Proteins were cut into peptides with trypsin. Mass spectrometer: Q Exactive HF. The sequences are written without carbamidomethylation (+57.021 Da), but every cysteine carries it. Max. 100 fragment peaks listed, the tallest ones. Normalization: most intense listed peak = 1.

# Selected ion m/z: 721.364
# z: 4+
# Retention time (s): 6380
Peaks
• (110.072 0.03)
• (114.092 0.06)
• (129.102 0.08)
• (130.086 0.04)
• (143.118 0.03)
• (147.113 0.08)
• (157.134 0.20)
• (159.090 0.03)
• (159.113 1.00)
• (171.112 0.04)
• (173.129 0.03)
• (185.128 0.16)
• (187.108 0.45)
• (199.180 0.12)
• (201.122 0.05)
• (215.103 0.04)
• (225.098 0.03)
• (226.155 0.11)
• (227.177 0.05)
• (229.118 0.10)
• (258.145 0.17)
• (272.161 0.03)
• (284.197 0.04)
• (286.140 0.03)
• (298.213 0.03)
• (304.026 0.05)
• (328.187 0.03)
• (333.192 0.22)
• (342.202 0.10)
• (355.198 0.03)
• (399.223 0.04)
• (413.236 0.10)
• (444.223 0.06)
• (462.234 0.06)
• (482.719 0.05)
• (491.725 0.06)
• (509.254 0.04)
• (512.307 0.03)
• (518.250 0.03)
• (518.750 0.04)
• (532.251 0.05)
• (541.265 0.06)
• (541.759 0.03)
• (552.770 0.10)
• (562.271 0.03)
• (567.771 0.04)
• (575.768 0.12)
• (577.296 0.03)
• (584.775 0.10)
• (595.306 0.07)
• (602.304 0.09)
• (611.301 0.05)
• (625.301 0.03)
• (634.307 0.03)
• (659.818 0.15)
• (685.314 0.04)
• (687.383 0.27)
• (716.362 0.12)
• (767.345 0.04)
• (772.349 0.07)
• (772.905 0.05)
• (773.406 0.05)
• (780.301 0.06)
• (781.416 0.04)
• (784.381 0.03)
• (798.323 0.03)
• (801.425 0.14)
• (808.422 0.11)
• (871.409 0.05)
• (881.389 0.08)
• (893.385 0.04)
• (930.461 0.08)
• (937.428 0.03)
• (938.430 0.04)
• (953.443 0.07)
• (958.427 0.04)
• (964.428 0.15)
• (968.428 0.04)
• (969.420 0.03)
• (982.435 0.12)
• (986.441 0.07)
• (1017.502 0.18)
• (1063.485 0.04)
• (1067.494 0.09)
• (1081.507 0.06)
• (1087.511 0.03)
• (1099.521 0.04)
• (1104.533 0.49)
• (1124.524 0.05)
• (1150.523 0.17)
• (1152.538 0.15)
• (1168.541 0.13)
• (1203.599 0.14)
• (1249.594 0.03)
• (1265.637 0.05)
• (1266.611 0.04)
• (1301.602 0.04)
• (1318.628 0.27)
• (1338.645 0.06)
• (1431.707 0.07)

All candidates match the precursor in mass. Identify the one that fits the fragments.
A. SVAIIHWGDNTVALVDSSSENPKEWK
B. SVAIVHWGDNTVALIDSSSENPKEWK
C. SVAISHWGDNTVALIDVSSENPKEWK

C.

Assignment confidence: 0.99
Fragment annotation: a2 = 159.113 | y9 = 1104.533 | b2 = 187.108 | y11 = 1318.628 | y5 = 687.383 | y2 = 333.192 | int AI-CO = 157.134 | y8 = 1017.502 | b3 = 258.145 | b11-H2O = 1150.523 | int AI = 185.128 | y11++ = 659.818 | y6 = 801.425 | y10 = 1203.599 | b11 = 1168.541 | y12++ = 716.362 | int LI-CO = 199.180 | b11-H2O++ = 575.768 | y14++ = 808.422 | int PK = 226.155 | b11++ = 584.775 | y9++ = 552.770 | int ALID = 413.236 | int ID = 229.118 | int LID = 342.202 | y10++ = 602.304 | b10 = 1067.494 | y7 = 930.461 | y1-H2O = 129.102 | y1 = 147.113 | y12 = 1431.707 | b9 = 953.443 | y3 = 462.234 | y3-H2O = 444.223 | b13 = 1338.645 | int IS = 201.122 | y13++ isotope = 773.406 | y13++ = 772.905 | int LI = 227.177 | int VA = 171.112 | int VAI = 284.197 | b24-H2O++ = 1266.611 | y8++ = 509.254 | int DV = 215.103 | y1-NH3 = 130.086 | y11-NH3 = 1301.602 | int SH = 225.098 | b12-H2O++ = 625.301 | b12++ = 634.307 | int IS-CO = 173.129 | Imm-H = 110.072 | int ALI = 298.213 | y9-NH3 = 1087.511 | Imm-W = 159.090 | b12-H2O = 1249.594 | int VA-CO = 143.118 | int AIS = 272.161 | int PKE = 355.198 | int IDV = 328.187